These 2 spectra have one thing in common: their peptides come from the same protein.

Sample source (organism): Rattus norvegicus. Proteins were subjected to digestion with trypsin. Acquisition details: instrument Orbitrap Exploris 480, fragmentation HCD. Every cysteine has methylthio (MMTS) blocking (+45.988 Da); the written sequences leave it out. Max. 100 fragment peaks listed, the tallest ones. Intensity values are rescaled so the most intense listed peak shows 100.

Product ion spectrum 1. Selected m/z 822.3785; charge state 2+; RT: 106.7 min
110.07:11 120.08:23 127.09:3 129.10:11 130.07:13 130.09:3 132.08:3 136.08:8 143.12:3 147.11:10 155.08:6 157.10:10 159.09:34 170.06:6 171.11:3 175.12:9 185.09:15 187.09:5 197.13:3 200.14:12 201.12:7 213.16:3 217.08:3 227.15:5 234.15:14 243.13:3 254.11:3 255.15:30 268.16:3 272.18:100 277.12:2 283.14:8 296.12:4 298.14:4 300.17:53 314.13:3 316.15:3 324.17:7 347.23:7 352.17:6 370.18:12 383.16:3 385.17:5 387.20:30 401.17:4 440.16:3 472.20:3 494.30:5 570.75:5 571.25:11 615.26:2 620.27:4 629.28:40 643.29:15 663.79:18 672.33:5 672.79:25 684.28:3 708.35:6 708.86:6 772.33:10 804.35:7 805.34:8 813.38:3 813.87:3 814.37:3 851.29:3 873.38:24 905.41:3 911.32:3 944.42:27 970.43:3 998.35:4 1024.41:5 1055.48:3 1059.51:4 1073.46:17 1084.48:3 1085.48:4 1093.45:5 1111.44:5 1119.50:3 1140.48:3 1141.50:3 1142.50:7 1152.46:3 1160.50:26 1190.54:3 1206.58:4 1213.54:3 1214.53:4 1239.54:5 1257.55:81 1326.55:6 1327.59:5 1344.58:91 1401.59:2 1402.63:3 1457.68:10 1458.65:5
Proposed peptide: WLSPSEATECFLSK (confidence 0.99)
Matched peaks: imm F 120.08, y1-H2O 129.10, y1-NH3 130.09, y1 147.11, internal SP-CO 157.10, imm W 159.09, internal SP 185.09, internal LS 201.12, internal SE 217.08, y2 234.15, a2 272.18, internal PSE-H2O 296.12, b2 300.17, internal PSE 314.13, y3 347.23, internal PSEA 385.17, b3 387.20, internal SPSE 401.17, y4 494.30, internal PSEATE 615.26, y11-H2O^2+ 620.27, y11^2+ 629.28, y5 643.29, y12-H2O^2+ 663.79, y12^2+ 672.79, y6 772.33, parent-NH3^2+ 813.87, parent-NH3^2+ isotope 814.37, y7 873.38, y8 944.42, y9 1073.46, y10-H2O 1142.50, y10 1160.50, y11-H2O 1239.54, y11 1257.55, y12 1344.58

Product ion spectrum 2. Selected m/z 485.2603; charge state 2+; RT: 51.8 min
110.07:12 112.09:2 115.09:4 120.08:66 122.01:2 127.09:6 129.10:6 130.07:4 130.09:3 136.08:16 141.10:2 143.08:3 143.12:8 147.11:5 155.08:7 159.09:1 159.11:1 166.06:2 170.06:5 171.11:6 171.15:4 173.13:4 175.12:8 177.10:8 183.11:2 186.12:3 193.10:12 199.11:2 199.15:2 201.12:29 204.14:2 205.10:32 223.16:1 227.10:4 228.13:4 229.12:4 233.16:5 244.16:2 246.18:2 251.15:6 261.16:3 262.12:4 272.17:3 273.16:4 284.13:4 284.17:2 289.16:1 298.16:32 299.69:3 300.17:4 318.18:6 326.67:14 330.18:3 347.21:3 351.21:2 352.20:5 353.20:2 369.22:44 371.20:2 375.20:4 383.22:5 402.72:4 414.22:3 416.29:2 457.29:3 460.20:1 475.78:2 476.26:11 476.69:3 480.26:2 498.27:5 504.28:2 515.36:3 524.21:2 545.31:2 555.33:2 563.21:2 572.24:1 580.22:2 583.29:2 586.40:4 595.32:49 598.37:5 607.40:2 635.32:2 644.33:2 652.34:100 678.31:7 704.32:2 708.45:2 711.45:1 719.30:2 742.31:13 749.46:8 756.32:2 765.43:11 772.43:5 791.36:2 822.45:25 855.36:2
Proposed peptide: FGLGPEPPR (confidence 0.99)
Matched peaks: imm R-NH3 112.09, imm F 120.08, internal GP-CO 127.09, internal GL-CO 143.12, internal GP 155.08, internal GL 171.11, y1 175.12, a2 177.10, internal PE-CO 199.11, b2 205.10, internal PE 227.10, internal GLG 228.13, y2 272.17, internal GPE 284.13, y5-H2O^2+ 289.16, y5^2+ 298.16, b3-H2O 300.17, b3 318.18, y6^2+ 326.67, a4 347.21, y3-H2O 351.21, y3-NH3 352.20, y3 369.22, b4 375.20, y7^2+ 383.22, y8-H2O^2+ 402.72, parent-H2O^2+ 476.26, y4-H2O 480.26, y4 498.27, b6-H2O 583.29, y5 595.32, y6-NH3 635.32, y6 652.34, y7 765.43, y8 822.45

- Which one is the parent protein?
  Acyl-coenzyme A diphosphatase NUDT19 (Nudt19, Q6AYD9).

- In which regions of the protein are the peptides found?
  FGLGPEPPR (74-82), WLSPSEATECFLSK (218-231).

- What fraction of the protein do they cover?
  They account for 23 of the protein's 357 residues (6%).